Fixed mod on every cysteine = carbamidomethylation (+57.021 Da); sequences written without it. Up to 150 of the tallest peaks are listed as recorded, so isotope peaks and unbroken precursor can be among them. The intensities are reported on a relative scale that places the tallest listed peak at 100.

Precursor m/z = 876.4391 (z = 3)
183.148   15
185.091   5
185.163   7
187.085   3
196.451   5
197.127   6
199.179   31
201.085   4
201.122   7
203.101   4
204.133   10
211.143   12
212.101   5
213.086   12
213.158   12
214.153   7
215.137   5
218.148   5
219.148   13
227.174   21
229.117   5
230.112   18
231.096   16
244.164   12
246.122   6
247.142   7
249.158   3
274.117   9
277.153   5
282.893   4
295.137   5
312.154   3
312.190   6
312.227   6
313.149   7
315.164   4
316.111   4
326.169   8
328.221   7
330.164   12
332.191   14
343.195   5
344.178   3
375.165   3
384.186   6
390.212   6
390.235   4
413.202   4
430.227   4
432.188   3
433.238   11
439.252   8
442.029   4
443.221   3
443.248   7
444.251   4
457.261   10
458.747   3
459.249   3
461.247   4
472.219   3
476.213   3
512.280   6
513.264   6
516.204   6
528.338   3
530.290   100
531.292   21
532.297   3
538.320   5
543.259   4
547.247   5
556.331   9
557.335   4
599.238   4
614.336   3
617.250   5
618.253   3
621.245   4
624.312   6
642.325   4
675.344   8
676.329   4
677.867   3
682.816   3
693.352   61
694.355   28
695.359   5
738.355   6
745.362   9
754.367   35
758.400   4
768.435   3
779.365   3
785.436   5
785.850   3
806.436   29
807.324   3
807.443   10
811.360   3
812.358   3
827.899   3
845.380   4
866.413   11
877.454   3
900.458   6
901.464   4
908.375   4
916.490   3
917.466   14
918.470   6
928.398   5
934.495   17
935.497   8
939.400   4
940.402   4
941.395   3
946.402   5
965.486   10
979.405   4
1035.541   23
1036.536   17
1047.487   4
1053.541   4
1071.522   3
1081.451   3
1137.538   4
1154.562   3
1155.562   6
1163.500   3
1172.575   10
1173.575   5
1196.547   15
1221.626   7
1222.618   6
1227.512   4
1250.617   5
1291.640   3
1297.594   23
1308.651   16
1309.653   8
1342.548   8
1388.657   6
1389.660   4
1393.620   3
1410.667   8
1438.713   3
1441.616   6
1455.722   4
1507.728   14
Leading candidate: LITEVTQDGNTFSWTQIYPTNAK
How sure: very strong, 99%
Competing matches: none close
Formula: C118H179N29O39
Theoretical neutral mass: 2626.2915 Da
Share of listed intensity explained: 62%
Measured neutral mass: 2626.295 Da
Order not fixed by the main ion series: T6-Q7, G9-N10, A22-K23
Peaks accounted for: IT-18 internal 197.127 | a2 199.179 | y2-17 201.122 | TE-28 internal 203.101 | TQ-18 internal 212.101 | TE-18 internal 213.086 | IT internal 215.137 | y2 218.148 | b2 227.174 | EV internal 229.117 | TQ internal 230.112 | TE internal 231.096 | SW-28 internal 246.122 | IY-28 internal 249.158 | SW internal 274.117 | IY internal 277.153 | PTN-18 internal 295.137 | TEV-18 internal 312.154 | PTN internal 313.149 | y3-17 315.164 | ITE-18 internal 326.169 | b3 328.221 | TEV internal 330.164 | y3 332.191 | TQI internal 343.195 | ITE internal 344.178 | SWT internal 375.165 | PTNA internal 384.186 | y4 433.238 | b4-18 439.252 | ITEV internal 443.248 | ITEV internal isotope 444.251 | b4 457.261 | y8-18^2 458.747 | y8-18^2 isotope 459.249 | YPTN internal 476.213 | y5-18 512.280 | y5-17 513.264 | a5 528.338 | y5 530.290 | y5 isotope 531.292 | y5 2nd isotope 532.297 | b5-18 538.320 | b5 556.331 | b5 isotope 557.335 | y6-18 675.344 | y6-17 676.329 | y6 693.352 | y6 isotope 694.355 | y6 2nd isotope 695.359 | b7 785.436 | y7 806.436 | y7 isotope 807.443 | b8 900.458 | b8 isotope 901.464 | y8-18 916.490 | y8-17 917.466 | y8-17 isotope 918.470 | y8 934.495 | y8 isotope 935.497 | y9 1035.541 | y9 isotope 1036.536 | b10 1071.522 | b11-18 1154.562 | b11 1172.575 | b11 isotope 1173.575 | y10 1221.626 | y11 1308.651 | y11 isotope 1309.653 | b13-18 1388.657 | b13-18 isotope 1389.660 | y12 1455.722

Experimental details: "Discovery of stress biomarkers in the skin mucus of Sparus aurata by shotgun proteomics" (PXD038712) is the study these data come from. The analysed material came from Sparus aurata. Recorded for this sample: material: skin mucus; treatment: repeated net-handling. The digest was prepared with trypsin. The mass spectrometer used for acquisition was Q Exactive.